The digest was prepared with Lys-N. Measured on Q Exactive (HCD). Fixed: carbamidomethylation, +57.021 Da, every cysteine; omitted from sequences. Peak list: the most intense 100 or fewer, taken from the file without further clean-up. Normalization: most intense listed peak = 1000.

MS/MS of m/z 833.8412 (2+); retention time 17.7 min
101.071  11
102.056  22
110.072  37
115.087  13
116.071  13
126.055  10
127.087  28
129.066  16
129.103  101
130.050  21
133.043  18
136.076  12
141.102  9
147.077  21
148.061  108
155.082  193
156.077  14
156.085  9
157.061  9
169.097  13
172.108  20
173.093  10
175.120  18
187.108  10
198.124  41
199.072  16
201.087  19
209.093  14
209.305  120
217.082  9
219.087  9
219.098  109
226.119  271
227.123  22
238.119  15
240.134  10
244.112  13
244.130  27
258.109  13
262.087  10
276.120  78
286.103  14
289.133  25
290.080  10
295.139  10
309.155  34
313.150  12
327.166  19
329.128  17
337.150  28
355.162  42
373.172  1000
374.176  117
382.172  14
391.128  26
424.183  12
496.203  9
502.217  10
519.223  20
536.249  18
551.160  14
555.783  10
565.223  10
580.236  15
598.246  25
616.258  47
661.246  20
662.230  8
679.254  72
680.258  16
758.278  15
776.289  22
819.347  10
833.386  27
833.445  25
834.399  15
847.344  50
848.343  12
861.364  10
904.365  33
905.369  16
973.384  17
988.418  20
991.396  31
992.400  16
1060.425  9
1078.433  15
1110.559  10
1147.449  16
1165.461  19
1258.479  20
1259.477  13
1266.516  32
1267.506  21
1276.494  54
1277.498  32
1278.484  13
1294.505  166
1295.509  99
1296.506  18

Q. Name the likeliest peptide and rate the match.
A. KCTECPAGSSSEPGAE, probability 99%

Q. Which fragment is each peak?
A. y1 (148.061) | y2 (219.098) | y3 (276.120) | y4 (373.172) | y5 (502.217) | y11 (988.418) | b2 (289.133) | b4 (519.223) | b5 (679.254) | b7 (847.344) | b8 (904.365) | b9 (991.396) | b9 2+ (496.203) | b10 (1078.433) | b11 (1165.461) | b12 (1294.505) | y1-H2O (130.050) | y2-H2O (201.087) | y3-H2O (258.109) | y4-H2O (355.162) | b5-H2O (661.246) | b5-NH3 (662.230) | b9-H2O (973.384) | b10-H2O (1060.425) | b11-H2O (1147.449) | b12-H2O (1276.494) | a7 (819.347) | a12 (1266.516) | AG-CO internal (101.071) | PG-CO internal (127.087) | AG internal (129.066) | PA-CO internal (141.102) | PG internal (155.082) | PA internal (169.097) | SE-H2O internal (199.072) | SE internal (217.082) | PAG internal (226.119) | CT internal (262.087) | EC internal (290.080) | PAGS internal (313.150) | CPA internal (329.128) | CTE internal (391.128) | CTEC internal (551.160) | immonium E (102.056) | immonium C(cam) (133.043) | PG internal 13C (156.085) | PAG internal 13C (227.123) | y4 13C (374.176) | b5 13C (680.258) | b7 13C (848.343) | b8 13C (905.369) | b9 13C (992.400) | b12-H2O 13C (1277.498) | b12 13C (1295.509) | b12 13C2 (1296.506)